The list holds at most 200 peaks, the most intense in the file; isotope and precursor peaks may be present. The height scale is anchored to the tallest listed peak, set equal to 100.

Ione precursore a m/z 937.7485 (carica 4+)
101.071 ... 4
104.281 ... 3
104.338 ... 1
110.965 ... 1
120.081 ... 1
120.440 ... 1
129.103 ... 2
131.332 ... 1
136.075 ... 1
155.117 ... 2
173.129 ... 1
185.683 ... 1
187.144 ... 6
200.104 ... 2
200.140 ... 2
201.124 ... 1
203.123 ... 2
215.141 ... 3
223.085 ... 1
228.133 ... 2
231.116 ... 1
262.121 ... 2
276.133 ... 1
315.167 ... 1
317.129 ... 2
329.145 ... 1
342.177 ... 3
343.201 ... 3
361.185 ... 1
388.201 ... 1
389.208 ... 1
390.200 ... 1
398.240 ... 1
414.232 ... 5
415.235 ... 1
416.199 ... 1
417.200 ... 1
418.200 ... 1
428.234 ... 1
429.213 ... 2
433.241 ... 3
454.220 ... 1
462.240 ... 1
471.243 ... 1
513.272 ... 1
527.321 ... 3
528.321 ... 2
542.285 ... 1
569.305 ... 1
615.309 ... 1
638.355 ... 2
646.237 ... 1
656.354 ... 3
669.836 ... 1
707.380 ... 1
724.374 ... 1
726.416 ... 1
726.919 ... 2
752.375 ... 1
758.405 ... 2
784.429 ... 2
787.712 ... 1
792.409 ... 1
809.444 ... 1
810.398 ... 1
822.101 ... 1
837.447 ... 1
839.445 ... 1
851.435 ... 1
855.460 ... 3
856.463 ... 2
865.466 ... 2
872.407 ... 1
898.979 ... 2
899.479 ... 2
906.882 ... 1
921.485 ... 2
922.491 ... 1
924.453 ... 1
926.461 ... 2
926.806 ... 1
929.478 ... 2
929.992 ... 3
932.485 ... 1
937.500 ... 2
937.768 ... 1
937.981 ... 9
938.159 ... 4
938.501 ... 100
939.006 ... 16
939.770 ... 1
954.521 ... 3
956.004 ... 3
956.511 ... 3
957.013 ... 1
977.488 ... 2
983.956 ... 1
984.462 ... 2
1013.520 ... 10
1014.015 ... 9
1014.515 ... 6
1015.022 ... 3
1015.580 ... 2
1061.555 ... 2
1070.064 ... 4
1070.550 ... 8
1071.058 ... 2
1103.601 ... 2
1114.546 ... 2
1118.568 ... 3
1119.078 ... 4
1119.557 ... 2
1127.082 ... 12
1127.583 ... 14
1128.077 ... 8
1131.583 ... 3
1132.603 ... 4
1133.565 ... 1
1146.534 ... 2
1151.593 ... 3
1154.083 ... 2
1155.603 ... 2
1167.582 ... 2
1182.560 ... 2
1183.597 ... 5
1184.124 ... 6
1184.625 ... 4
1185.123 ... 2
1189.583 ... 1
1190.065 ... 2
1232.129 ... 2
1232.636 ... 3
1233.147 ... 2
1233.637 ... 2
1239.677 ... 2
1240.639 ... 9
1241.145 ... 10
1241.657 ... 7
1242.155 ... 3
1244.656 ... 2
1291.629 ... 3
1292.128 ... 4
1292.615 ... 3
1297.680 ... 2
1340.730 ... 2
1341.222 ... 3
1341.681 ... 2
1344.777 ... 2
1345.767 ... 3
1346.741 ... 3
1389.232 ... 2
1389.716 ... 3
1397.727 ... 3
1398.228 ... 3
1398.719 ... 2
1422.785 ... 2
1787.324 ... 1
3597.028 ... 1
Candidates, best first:
  TLQALEQAVNSLNLNLDNTEDIVHSKQNIVSAQK	98%
PTMs: none | Formula: C159H267N47O57 | Backbone bonds with an ion: 20 of 33 | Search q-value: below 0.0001 | From protein: histidine kinase (Celly_1237, F0RGN6) | Location: 72-105 | Measured neutral mass: 3746.965 Da | Stretches of unproven order: T1-L2, N10-S11, T19-D21, I22-V23, H24-S25, K26-V30, S31-K34
Fragment annotation:
y20++ isotope 1127.583
y20++ 1127.082
y18++ 1013.520
y22++ isotope 1241.145
y18++ isotope 1014.015
y22++ 1240.639
y20++ 2nd isotope 1128.077
y22++ 2nd isotope 1241.657
a2+ 187.144
y18++ 2nd isotope 1014.515
y21++ 1183.597
b4+ 414.232
y19++ 1070.064
imm Q 101.071
y20-NH3++ isotope 1119.078
y22-NH3++ isotope 1232.636
b8+ 855.460
y20-NH3++ 1118.568
y4+ 433.241
b9+ 954.521
y18++ 3rd isotope 1015.022
y25++ isotope 1398.228
y17++ 956.004
b2+ 215.141
y17++ isotope 956.511
y25++ 1397.727
y22++ 3rd isotope 1242.155
b3+ 343.201
internal NLN 342.177
b6+ 656.354
b5+ 527.321
y1-H2O+ 129.103
b7+ 784.429
y22-NH3++ 1232.129
internal NSLN 429.213
b11+ 1155.603
y22-NH3++ 2nd isotope 1233.147
y13++ isotope 726.919
y11+ 1239.677
internal QA 200.104
internal LN 228.133
y16++ 898.979
internal LN-CO 200.140
y16++ isotope 899.479
y19-NH3++ 1061.555
y25++ 2nd isotope 1398.719
b6-H2O+ 638.355
b8+ isotope 856.463
b5+ isotope 528.321
y25-NH3++ 1389.232
y9+ 1015.580
b8-H2O+ 837.447
internal SL 201.124
y15-H2O++ 839.445
y17++ 2nd isotope 957.013
b4+ isotope 415.235
y13++ 726.416
internal SL-CO 173.129
internal EQA 329.145
internal NSL 315.167

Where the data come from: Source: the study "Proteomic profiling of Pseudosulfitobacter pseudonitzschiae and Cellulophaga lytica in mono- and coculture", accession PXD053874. The study's record names Cellulophaga lytica and Pseudosulfitobacter pseudonitzschiae. The sample: material: cells from agar colonies; medium: RMAR agar (1.2% agar). Proteins were subjected to digestion with trypsin. Instrument = Orbitrap Exploris 480; fragmentation = HCD.